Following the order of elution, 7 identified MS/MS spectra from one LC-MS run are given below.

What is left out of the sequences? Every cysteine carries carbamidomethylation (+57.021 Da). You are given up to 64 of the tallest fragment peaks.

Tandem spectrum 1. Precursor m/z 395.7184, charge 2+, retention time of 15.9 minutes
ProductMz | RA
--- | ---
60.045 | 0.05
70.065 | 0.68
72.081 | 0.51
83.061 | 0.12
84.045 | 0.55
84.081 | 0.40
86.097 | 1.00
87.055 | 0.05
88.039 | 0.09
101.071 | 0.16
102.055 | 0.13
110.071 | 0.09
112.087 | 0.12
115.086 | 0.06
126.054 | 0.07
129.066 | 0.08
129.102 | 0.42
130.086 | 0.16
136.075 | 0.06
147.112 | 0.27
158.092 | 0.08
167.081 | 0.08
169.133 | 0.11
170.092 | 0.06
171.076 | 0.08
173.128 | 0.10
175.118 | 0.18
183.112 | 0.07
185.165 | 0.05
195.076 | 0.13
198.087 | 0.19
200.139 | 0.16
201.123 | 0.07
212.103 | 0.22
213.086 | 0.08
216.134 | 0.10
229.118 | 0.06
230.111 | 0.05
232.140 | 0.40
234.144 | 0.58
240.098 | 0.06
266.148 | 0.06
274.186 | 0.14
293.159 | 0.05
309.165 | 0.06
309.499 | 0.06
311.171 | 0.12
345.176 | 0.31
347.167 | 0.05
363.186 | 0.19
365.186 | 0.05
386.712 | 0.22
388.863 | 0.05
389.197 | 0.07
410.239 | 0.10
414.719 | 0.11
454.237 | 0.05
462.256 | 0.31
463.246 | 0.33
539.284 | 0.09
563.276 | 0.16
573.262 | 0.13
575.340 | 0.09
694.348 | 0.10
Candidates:
* QSIVESK | very strong
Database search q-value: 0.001 | Organism: Mytilus edulis | Observed mass: 789.422 Da | Order taken from the database: Q1-S2
Annotated peaks: 60.045 S immonium; 72.081 V immonium; 84.045 E-H2O immonium; 84.081 K-NH3 immonium; 86.097 L/I immonium; 101.071 a1; 102.055 E immonium; 129.102 y1-H2O; 130.086 y1-NH3; 147.112 y1; 173.128 SI-CO internal; 183.112 SI-H2O internal; 198.087 b2-H2O; 201.123 SI internal; 216.134 y2-H2O; 229.118 VE internal; 234.144 y2; 311.171 b3-H2O; 345.176 y3-H2O; 363.186 y3; 386.712 prec-H2O++; 410.239 b4-H2O; 462.256 y4; 539.284 b5-H2O; 575.340 y5

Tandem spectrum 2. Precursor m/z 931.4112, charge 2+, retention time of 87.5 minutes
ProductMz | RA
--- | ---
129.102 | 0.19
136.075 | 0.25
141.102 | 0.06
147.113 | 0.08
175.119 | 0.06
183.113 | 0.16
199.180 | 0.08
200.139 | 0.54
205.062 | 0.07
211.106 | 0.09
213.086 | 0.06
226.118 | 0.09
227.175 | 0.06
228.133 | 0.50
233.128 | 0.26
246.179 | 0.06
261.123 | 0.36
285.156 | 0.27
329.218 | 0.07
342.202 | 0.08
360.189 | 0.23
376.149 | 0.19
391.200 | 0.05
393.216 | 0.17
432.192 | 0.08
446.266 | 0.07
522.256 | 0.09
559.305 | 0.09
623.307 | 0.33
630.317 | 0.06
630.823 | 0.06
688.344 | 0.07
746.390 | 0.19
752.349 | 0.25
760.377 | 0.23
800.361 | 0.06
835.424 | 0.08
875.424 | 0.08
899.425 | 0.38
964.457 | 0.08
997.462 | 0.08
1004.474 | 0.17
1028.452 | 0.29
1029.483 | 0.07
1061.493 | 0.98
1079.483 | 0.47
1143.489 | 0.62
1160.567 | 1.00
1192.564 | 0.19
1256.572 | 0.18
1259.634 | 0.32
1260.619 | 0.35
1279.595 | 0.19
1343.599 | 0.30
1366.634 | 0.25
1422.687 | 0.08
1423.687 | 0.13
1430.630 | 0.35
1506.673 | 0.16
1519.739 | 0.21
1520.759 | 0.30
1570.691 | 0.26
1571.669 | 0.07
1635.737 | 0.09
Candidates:
* NLGM(ox)SSLDEFETEM(ox)VK | very strong
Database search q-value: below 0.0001 | Observed mass: 1860.808 Da | Order taken from the database: N1-L2
Annotated peaks: 129.102 y1-H2O; 147.113 y1; 200.139 a2; 211.106 b2-NH3; 228.133 b2; 246.179 y2; 285.156 b3; 329.218 y3-CH4SO; 393.216 y3; 432.192 b4; 522.256 y4; 559.305 y5-CH4SO; 623.307 y5; 752.349 y6; 835.424 y7-CH4SO; 899.425 y7; 964.457 y8-CH4SO; 1028.452 y8; 1079.483 y9-CH4SO; 1143.489 y9; 1192.564 y10-CH4SO; 1256.572 y10; 1279.595 y11-CH4SO; 1343.599 y11; 1366.634 y12-CH4SO; 1430.630 y12; 1570.691 y14-CH4SO
Likely also present: ILDPYVVGEEHYTVAR (2+), giving 175.119 y1; 227.175 b2; 342.202 b3; 746.390 y6; 1004.474 y8; 1061.493 y9; 1160.567 y10; 1259.634 y11

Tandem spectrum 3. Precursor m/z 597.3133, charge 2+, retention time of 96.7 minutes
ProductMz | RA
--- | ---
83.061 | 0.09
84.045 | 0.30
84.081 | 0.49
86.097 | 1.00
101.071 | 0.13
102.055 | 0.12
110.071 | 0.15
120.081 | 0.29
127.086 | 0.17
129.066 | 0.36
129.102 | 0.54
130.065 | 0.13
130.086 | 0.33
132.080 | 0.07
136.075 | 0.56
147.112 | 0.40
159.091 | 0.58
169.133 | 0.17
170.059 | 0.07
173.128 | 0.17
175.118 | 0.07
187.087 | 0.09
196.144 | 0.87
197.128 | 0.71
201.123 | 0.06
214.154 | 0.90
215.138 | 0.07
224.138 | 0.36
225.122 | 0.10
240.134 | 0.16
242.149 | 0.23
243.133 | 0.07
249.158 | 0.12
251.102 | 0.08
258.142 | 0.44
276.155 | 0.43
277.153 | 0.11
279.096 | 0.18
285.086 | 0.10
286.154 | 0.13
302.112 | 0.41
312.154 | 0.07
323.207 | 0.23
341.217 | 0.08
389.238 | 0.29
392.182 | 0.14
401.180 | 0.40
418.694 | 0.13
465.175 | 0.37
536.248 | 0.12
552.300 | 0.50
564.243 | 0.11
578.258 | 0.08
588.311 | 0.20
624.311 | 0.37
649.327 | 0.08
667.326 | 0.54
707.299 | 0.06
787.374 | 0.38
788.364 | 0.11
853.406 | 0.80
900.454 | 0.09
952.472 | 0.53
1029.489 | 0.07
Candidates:
* QIVWDYIEK | very strong
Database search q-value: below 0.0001 | Organism: Mytilus edulis | Observed mass: 1192.612 Da | Order taken from the database: Q1-I2
Annotated peaks: 84.045 E-H2O immonium; 84.081 K-NH3 immonium; 86.097 L/I immonium; 101.071 a1; 102.055 E immonium; 129.102 y1-H2O; 130.086 y1-NH3; 136.075 Y immonium; 147.112 y1; 159.091 W immonium; 214.154 a2; 215.138 IE-CO internal; 224.138 b2-H2O; 225.122 b2-NH3; 242.149 b2; 243.133 IE internal; 249.158 YI-CO internal; 251.102 DY-CO internal; 258.142 y2-H2O; 276.155 y2; 277.153 YI internal; 279.096 DY internal; 286.154 VW internal; 302.112 WD internal; 323.207 b3-H2O; 341.217 b3; 389.238 y3; 392.182 DYI internal; 401.180 VWD internal; 418.694 y6-NH3++; 465.175 WDY internal; 552.300 y4; 564.243 VWDY internal; 578.258 WDYI internal; 588.311 prec-H2O++; 624.311 b5-H2O; 667.326 y5; 787.374 b6-H2O; 788.364 b6-NH3; 853.406 y6; 900.454 b7-H2O; 952.472 y7

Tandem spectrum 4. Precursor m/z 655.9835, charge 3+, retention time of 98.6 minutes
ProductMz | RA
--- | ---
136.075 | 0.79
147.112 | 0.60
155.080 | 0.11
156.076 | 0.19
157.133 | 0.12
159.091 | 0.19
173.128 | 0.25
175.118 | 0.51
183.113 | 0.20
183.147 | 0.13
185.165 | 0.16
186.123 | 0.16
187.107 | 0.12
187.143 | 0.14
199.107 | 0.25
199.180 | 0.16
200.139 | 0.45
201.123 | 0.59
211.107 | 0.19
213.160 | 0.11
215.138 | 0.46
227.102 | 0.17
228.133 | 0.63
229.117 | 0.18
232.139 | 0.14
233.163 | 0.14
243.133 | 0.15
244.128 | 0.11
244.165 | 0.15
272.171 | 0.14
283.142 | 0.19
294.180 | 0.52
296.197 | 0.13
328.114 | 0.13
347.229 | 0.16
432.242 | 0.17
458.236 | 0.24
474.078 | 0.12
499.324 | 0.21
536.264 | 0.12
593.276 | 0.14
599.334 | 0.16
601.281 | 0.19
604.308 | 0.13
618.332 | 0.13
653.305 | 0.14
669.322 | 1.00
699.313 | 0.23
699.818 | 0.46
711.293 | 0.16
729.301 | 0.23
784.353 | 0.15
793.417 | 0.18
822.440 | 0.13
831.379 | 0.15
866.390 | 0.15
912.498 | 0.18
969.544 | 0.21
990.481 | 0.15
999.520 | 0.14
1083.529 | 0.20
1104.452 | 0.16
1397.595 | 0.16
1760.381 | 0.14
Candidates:
* LNIDIPDDGTKDPYDFK | strong
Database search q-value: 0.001 | Organism: Mytilus edulis | Observed mass: 1964.929 Da | Order taken from the database: L1-N2, I3-I5, P6-D7, D8-K11, P13-D15
Annotated peaks: 136.075 Y immonium; 147.112 y1; 200.139 a2; 211.107 b2-NH3; 228.133 b2; 294.180 y2; 328.114 PDD internal; 593.276 y10++; 669.322 y5; 699.313 y12++; 784.353 y6

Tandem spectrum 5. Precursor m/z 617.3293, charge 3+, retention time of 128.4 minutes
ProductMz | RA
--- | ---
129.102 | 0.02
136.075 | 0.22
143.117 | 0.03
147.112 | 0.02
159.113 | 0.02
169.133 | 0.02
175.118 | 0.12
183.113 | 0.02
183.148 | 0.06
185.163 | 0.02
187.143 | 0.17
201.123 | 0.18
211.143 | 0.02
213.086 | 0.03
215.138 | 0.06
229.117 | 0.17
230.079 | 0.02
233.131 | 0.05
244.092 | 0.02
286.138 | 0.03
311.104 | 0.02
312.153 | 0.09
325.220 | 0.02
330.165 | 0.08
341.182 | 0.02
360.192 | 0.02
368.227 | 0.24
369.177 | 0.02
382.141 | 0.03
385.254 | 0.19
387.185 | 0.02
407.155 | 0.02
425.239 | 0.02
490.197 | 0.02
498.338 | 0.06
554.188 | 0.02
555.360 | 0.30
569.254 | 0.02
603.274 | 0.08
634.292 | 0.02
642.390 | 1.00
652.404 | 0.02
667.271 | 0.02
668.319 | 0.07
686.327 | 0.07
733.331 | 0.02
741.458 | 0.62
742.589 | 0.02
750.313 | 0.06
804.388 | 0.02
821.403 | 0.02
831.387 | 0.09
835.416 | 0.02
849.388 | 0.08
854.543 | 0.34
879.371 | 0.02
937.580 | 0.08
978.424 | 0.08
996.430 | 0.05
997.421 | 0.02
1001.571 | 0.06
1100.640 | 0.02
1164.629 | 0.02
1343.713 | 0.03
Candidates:
* VETIGDAYM(ox)IVSGLPIR | very strong
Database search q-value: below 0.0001 | Organism: Mytilus edulis | Observed mass: 1848.966 Da | Order taken from the database: V1-E2, I4-A7, P15-I16
Annotated peaks: 136.075 Y immonium; 175.118 y1; 183.148 LP-CO internal; 187.143 TI-CO internal; 201.123 a2; 211.143 LP internal; 215.138 TI internal; 229.117 b2; 244.092 GDA internal; 286.138 IGD internal; 311.104 YM(ox) internal; 312.153 b3-H2O; 330.165 b3; 360.192 M(ox)IV internal; 368.227 y3-NH3; 382.141 AYM(ox) internal; 385.254 y3; 387.185 TIGD internal; 407.155 GDAY internal; 425.239 b4-H2O; 498.338 y4; 555.360 y5; 642.390 y6; 668.319 b7-H2O; 686.327 b7; 741.458 y7; 821.403 a8; 831.387 b8-H2O; 849.388 b8; 854.543 y8; 937.580 y9-CH4SO; 978.424 b9-H2O; 996.430 b9; 1001.571 y9; 1100.640 y10-CH4SO; 1164.629 y10

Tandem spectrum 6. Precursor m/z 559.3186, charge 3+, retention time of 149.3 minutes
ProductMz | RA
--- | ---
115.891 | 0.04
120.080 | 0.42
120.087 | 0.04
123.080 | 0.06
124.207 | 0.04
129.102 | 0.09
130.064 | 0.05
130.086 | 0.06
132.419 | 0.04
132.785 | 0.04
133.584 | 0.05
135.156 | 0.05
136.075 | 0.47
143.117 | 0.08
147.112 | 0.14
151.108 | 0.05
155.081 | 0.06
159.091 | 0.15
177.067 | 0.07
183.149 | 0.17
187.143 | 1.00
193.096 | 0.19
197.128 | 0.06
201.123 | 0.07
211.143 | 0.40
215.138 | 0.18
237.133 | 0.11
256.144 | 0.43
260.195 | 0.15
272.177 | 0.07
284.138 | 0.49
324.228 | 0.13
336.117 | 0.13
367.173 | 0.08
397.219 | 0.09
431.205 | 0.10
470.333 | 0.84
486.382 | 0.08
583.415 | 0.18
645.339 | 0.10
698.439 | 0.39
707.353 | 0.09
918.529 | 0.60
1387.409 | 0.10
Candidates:
* TLFPWIGYDLPILK | very strong
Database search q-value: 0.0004 | Organism: Mytilus edulis | Observed mass: 1674.934 Da | Order taken from the database: T1-L2, F3-W5, G7-Y8
Annotated peaks: 120.080 F immonium; 129.102 y1-H2O; 130.086 y1-NH3; 136.075 Y immonium; 147.112 y1; 159.091 W immonium; 183.149 LP-CO internal; 187.143 y3++; 197.128 b2-H2O; 211.143 LP internal; 215.138 b2; 256.144 PW-CO internal; 260.195 y2; 284.138 PW internal; 324.228 LPI internal; 336.117 GYD internal; 397.219 PWI internal; 431.205 FPW internal; 470.333 y4; 583.415 y5; 645.339 b5; 698.439 y6; 918.529 y8

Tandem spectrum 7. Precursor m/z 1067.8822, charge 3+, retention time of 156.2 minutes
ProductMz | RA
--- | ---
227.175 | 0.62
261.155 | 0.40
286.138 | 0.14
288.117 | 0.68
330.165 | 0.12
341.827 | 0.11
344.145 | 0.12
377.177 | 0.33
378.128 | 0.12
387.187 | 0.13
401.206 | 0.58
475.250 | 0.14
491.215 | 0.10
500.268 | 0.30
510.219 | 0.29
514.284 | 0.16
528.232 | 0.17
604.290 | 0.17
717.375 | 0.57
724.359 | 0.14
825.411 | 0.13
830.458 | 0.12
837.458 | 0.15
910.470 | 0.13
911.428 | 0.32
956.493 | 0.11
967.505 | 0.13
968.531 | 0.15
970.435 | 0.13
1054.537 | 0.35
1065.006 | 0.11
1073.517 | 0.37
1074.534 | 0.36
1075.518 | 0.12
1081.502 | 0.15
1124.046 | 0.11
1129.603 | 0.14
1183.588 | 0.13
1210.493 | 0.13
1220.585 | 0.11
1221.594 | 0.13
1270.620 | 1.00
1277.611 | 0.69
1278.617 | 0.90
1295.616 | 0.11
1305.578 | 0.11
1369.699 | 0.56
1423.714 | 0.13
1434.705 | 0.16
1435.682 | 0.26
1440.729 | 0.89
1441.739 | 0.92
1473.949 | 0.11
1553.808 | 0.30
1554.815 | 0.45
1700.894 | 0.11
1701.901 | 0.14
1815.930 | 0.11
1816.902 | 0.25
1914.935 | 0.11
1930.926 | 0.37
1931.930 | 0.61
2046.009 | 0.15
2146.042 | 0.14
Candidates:
* LLTDAVDDITTIDDFLAVSESHILEDVNK | strong
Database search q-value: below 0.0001 | Organism: Mytilus edulis | Observed mass: 3200.625 Da | Order taken from the database: T3-A5, V6-I9, T10-I12, D26-V27, N28-K29
Annotated peaks: 227.175 b2; 261.155 y2; 286.138 DAV internal; 288.117 TDA internal; 330.165 LTD internal; 344.145 DDI internal; 378.128 DDF internal; 387.187 TDAV internal; 475.250 y4; 491.215 IDDF internal; 514.284 b5; 604.290 y5; 717.375 y6; 830.458 y7; 956.493 b9; 967.505 y8; 1054.537 y9; 1183.588 y10; 1270.620 y11; 1369.699 y12; 1423.714 y13-NH3; 1440.729 y13; 1441.739 y13 13C; 1553.808 y14; 1554.815 y14 13C; 1700.894 y15; 1701.901 y15 13C; 1815.930 y16; 1930.926 y17; 1931.930 y17 13C
Likely also present: LGEASSATEM(ox)TDLIGQFGVGFYSSFLVSDR (3+), giving 377.177 y3; 1073.517 y9; 1220.585 y10; 1277.611 y11

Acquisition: Origin (species): Mytilus edulis. The sample: material: digestive gland mitochondria; extract: phosphoprotein enrichment; treatment: normoxic control. The digesting enzyme was trypsin. Spectrometer: Q Exactive.